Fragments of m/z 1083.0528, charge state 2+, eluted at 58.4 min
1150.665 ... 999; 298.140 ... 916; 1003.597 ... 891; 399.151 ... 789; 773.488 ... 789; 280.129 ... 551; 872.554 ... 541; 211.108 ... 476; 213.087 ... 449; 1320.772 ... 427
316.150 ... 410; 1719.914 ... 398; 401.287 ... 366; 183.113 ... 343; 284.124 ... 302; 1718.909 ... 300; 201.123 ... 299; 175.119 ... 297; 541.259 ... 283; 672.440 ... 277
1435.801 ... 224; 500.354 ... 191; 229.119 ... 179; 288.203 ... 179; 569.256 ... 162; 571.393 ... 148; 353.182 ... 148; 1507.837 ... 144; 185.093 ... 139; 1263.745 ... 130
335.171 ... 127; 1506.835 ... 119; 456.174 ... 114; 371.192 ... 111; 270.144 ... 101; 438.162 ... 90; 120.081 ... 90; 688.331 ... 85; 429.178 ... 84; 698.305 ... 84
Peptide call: EVSMPDADGLFMVTTAVIIR [99%]
Chemical formula: C95H157N23O30S2
Theoretical neutral mass: 2164.0908 Da
Precursor mass error: +0.1 ppm
Share of listed intensity explained: 85%
Source protein: Butyrophilin subfamily 2 member A1 (BTN2A1, Q7KYR7)
Order not shown by the fragments: E1-V2, P5-D6
Assignments: imm. F (120.081), y1 (175.119), int PD-CO (185.093), a2 (201.123), b2-H2O (211.108), int PD (213.087), b2 (229.119), int PDA (284.124), y2 (288.203), b3-H2O (298.140), b3 (316.150), int PDAD (399.151), y3 (401.287), b4-H2O (429.178), int PDADG (456.174), y4 (500.354), int PDADGL (569.256), y5 (571.393), y6 (672.440), y7 (773.488), y8 (872.554), y9 (1003.597), y10 (1150.665), y11 (1263.745), y12 (1320.772), y13 (1435.801), y14 (1506.835), y14 13C (1507.837), y16 (1718.909), y16 13C (1719.914)

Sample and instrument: The sample was obtained from Homo sapiens. The digesting enzyme was trypsin. Tandem mass spectra were obtained by HCD.